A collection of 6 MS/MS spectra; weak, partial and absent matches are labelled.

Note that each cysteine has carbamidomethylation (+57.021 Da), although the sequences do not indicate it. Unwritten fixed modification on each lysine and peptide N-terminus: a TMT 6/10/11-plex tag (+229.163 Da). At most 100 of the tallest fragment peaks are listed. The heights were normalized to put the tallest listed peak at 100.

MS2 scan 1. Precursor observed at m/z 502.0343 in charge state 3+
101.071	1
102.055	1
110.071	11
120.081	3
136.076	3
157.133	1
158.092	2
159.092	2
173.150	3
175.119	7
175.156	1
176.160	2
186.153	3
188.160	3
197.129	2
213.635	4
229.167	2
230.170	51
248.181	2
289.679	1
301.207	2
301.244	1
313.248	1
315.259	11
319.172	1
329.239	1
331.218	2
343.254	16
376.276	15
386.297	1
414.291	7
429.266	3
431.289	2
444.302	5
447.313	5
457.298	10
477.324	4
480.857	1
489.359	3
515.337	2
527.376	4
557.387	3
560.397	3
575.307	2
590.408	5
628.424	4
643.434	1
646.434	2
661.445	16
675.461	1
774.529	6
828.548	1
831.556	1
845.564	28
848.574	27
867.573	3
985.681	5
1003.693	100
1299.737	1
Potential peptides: no confident match

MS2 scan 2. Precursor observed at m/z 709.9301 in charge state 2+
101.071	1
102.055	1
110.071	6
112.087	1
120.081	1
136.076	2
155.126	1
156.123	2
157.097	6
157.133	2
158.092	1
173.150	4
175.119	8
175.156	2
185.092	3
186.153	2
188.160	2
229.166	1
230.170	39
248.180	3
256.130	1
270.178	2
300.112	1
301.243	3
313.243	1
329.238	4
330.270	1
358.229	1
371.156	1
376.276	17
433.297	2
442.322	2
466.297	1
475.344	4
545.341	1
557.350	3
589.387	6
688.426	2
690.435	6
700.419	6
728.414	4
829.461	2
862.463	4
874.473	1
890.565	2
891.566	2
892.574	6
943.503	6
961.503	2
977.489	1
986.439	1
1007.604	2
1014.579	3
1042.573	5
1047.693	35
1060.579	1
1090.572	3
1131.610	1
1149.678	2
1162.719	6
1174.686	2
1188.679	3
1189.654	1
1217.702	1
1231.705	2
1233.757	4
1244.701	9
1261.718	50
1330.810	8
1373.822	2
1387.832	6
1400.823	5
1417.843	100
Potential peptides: none found

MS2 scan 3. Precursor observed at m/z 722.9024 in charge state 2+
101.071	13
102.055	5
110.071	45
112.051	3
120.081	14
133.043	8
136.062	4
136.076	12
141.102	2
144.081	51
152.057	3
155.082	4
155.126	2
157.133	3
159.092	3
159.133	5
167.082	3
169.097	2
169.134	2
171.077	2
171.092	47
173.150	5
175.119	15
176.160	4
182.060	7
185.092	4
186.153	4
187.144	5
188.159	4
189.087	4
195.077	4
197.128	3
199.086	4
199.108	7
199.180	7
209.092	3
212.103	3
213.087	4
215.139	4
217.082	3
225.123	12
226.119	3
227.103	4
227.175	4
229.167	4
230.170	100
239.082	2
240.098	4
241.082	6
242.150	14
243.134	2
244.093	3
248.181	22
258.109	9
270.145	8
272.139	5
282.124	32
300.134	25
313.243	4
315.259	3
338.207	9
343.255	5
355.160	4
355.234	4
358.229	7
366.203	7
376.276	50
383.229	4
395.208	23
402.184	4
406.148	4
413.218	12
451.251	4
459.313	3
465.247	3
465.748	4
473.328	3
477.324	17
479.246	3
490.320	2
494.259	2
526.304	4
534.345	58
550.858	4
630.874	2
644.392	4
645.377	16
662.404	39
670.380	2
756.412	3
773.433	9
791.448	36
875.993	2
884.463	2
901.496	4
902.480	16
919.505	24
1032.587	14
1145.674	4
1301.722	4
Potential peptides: no reliable match

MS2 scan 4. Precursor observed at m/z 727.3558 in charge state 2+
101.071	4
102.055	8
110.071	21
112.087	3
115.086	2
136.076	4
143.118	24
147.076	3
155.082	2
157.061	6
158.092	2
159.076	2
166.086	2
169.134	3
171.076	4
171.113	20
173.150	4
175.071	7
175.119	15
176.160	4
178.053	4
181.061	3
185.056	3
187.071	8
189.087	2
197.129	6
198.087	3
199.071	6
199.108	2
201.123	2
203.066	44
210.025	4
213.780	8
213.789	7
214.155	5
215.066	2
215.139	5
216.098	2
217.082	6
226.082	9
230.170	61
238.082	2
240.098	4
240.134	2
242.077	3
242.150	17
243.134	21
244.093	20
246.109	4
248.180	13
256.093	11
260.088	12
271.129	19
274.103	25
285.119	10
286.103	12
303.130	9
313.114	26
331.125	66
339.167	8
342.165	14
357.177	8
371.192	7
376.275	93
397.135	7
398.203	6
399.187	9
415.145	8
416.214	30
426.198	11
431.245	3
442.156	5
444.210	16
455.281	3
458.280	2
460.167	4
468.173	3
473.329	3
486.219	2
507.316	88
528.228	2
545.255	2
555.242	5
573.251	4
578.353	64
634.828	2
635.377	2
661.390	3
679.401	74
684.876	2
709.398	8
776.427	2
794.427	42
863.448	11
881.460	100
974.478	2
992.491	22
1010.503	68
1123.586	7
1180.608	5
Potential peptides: no peptide assigned

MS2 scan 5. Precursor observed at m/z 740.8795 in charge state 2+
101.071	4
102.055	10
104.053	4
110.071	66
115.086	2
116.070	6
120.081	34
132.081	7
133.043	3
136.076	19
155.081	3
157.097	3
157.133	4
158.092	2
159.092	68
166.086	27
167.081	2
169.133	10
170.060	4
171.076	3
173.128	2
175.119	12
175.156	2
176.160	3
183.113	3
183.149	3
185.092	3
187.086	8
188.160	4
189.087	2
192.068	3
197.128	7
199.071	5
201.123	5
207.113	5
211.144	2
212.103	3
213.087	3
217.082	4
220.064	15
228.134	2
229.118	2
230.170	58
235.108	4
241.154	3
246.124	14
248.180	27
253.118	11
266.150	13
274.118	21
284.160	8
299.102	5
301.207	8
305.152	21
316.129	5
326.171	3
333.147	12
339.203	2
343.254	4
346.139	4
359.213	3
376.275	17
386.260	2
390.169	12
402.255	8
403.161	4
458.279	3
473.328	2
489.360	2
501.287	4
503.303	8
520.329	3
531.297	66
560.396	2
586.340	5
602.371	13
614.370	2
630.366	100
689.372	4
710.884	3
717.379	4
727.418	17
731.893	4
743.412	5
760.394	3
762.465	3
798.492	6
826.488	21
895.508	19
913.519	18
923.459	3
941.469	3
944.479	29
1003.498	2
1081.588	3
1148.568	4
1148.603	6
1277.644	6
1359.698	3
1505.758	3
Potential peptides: unknown

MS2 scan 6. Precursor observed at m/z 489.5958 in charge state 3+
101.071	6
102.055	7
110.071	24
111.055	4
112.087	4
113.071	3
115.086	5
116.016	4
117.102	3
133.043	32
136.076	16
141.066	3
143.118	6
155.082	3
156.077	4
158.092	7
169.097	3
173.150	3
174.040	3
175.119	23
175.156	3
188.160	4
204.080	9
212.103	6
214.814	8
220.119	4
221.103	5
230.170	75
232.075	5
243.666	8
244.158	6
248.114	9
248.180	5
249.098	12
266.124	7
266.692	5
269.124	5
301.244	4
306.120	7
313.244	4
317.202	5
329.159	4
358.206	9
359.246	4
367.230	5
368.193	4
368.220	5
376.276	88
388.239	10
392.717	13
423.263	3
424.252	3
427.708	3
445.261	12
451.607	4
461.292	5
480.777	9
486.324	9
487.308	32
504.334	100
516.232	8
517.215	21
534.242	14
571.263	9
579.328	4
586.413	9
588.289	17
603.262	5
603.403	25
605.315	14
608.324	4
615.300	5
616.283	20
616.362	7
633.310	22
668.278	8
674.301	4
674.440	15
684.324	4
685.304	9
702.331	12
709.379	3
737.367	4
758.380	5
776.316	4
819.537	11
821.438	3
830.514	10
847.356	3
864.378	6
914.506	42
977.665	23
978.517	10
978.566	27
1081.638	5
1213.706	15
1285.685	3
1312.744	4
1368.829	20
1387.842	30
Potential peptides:
1. STTDDDVQK - 55%
Fragment ions: y1 376.28, y2 504.33, y3 603.40, b1 317.20, b6 864.38, y1-17 359.25, y2-18 486.32, y2-17 487.31, y2-17^2 244.16, imm(Q) 101.07, whole tag 230.17

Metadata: The sample comes from Homo sapiens. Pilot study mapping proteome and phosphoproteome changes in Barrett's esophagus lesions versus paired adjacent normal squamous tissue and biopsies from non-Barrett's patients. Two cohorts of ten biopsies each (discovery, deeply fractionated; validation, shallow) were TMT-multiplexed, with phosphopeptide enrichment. The peptides come from proteins digested with trypsin. The experiment used Q Exactive HF-X as its mass spectrometer. The software merged each recognised isotope cluster into one peak at charge 1.